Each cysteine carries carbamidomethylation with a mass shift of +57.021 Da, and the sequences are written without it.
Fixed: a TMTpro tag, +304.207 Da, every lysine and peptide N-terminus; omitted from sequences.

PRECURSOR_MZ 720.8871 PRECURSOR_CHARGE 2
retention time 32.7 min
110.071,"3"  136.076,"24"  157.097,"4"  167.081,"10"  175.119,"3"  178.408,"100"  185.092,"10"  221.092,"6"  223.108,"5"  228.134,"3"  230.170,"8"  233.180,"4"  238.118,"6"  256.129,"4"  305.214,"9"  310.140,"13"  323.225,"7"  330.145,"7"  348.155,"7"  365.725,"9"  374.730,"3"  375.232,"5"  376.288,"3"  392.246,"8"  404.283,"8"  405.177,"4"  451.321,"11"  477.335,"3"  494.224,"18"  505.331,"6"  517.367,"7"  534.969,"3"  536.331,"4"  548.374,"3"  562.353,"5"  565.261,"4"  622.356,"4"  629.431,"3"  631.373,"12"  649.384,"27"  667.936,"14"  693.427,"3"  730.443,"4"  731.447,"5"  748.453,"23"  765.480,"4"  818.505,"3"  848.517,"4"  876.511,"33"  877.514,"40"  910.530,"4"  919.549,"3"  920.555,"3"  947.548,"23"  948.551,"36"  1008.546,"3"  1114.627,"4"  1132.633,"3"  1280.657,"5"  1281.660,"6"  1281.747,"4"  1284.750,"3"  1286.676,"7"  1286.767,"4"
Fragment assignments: 876.511 b6 | 649.384 b4 | 136.076 immonium Y | 748.453 b5 | 947.548 b7 | 494.224 y5 | 310.140 y3 | 631.373 b4-H2O | 305.214 whole tag | 392.246 b1 | 330.145 internal PSY-H2O | 348.155 internal PSY | 505.331 b2 | 238.118 internal APS-H2O | 562.353 b3 | 730.443 b5-H2O | 848.517 a6 | 565.261 y6 | 256.129 internal APS | 405.177 internal PSYG | 920.555 a7 M+1 | 919.549 a7 | 477.335 a2
Ranked matches:
  SLGSVQAPSYGA - 0.99
Modifications: only the fixed ones
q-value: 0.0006
Protein's organism: Homo sapiens
Measured neutral mass: 1439.760 Da

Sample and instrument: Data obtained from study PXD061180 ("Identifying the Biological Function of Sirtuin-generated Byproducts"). The origin of the sample is Homo sapiens. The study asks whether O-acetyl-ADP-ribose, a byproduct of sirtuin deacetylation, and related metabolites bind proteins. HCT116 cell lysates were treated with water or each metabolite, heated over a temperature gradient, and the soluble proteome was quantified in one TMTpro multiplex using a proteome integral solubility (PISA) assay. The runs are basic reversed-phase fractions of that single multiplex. Recorded for this sample: strain: HCT116; material: cell lysate; extract: soluble fraction after 48-58 °C heat gradient; multiplexed treatments: water control, O-acetyl-ADP-ribose, ADP-ribose, nicotinamide, NAD, AMP (1 mM each). Digestion: trypsin. MS/MS on Orbitrap Fusion Lumos, fragmentation by HCD.